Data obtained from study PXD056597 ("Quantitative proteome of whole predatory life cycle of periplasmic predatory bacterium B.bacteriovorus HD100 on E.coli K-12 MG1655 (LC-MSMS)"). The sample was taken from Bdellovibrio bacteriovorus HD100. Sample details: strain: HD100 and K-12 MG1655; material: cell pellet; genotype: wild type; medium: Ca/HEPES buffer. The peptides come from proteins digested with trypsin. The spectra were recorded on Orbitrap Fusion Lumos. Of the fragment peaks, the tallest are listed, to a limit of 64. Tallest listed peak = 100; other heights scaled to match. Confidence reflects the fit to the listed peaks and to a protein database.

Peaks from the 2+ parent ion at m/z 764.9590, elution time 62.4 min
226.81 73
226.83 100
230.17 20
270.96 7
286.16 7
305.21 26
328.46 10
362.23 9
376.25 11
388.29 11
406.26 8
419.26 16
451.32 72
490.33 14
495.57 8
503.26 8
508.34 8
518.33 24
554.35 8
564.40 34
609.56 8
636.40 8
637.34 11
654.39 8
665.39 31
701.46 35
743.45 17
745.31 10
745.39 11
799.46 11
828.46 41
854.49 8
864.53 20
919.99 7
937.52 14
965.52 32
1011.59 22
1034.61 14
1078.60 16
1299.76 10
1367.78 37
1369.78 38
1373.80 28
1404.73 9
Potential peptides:
- [+304.2071]-GGVFYHLK[+304.2071] (secure)
Modifications: a TMTpro tag on the N-terminus and a TMTpro tag on K8
Molecular formula: C61[13C]14H115N13[15N]4O16
Monoisotopic mass: 1527.9059 Da
Explained intensity: 44%
Protein: Ribosomal RNA small subunit methyltransferase G 3 (rsmG3, Q6MGL7)
Position in protein: 169-176
Protein's organism: Bdellovibrio bacteriovorus
Residues the ladder does not order: none
Peak identities: cleaved tag at 305.21, b1 at 362.23, b2 at 419.26, y1 at 451.32, a3 at 490.33, b3 at 518.33, y2 at 564.40, b4 at 665.39, y3 at 701.46, b5 at 828.46, y4 at 864.53, a6 at 937.52, b6 at 965.52, y5 at 1011.59, b7 at 1078.60